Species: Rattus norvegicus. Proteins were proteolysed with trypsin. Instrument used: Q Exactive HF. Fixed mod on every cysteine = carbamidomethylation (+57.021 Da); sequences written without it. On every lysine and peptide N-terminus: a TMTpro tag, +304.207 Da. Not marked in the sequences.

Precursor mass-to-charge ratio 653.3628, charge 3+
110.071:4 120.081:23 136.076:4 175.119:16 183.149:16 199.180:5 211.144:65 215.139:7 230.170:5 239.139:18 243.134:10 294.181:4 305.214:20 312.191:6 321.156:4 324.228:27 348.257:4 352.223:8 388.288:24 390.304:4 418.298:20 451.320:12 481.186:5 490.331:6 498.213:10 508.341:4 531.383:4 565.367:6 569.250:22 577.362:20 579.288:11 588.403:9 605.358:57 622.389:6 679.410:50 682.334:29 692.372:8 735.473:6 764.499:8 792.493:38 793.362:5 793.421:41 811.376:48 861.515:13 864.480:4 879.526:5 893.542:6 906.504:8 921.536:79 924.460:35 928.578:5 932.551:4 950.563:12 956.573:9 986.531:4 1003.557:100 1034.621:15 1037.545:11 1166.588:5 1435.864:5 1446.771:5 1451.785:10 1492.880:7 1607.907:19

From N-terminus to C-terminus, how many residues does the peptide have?
A total of 14 residues.

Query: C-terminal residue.
The residue is arginine (R).

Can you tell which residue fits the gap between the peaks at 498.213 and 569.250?
Delta = 71.037; match: alanine (A) (residue mass 71.037).

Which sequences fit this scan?
#1 IFGGLEIIELACYR, 99%

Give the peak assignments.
{"120.081": "immonium F", "136.076": "immonium Y", "175.119": "y1", "215.139": "int. LE-28", "243.134": "int. LE", "305.214": "whole tag", "321.156": "y2-17", "390.304": "a1", "418.298": "b1", "481.186": "y3-17", "498.213": "y3", "565.367": "b2", "569.250": "y4", "622.389": "b3", "679.410": "b4", "682.334": "y5", "764.499": "a5", "792.493": "b5", "793.362": "y6-18", "811.376": "y6", "893.542": "a6", "921.536": "b6", "924.460": "y7", "1034.621": "b7", "1037.545": "y8", "1166.588": "y9"}

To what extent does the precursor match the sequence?
Calculated m/z 653.3629 implies an error of -0.1 ppm.